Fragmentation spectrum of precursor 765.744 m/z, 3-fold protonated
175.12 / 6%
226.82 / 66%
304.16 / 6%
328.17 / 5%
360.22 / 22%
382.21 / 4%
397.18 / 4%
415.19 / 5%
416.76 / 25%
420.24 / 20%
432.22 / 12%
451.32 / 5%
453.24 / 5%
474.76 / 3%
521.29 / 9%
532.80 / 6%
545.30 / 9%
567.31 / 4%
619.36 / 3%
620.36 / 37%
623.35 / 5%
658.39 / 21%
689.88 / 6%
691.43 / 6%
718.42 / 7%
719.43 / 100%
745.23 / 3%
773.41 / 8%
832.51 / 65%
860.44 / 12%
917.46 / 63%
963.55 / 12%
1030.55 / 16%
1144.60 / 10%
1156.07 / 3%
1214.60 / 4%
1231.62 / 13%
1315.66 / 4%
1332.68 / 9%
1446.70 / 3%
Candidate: [TMTpro]-N[Deamidated]TVVIMTSNLGSDLIQER, near certain
Modifications: a TMTpro tag on the N-terminus and deamidation on N1
Elemental formula: C91[13C]7H168N24[15N]2O34S
Intensity explained: 71%
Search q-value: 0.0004
Observed mass: 2294.210 Da
Order taken from the database: none
Annotation:
| m/z | ion |
|---|---|
| 175.12 | y1 |
| 304.16 | y2 |
| 432.22 | y3 |
| 545.30 | y4 |
| 658.39 | y5 |
| 773.41 | y6 |
| 860.44 | y7 |
| 917.46 | y8 |
| 1030.55 | y9 |
| 1144.60 | y10 |
| 1231.62 | y11 |
| 1332.68 | y12 |
| 420.24 | b1 |
| 521.29 | b2 |
| 620.36 | b3 |
| 719.43 | b4 |
| 832.51 | b5 |
| 963.55 | b6 |
| 415.19 | y3-NH3 |
| 1214.60 | y11-NH3 |
| 691.43 | a4 |

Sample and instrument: The proteins were cleaved with trypsin. For these measurements the instrument was Orbitrap Fusion Lumos.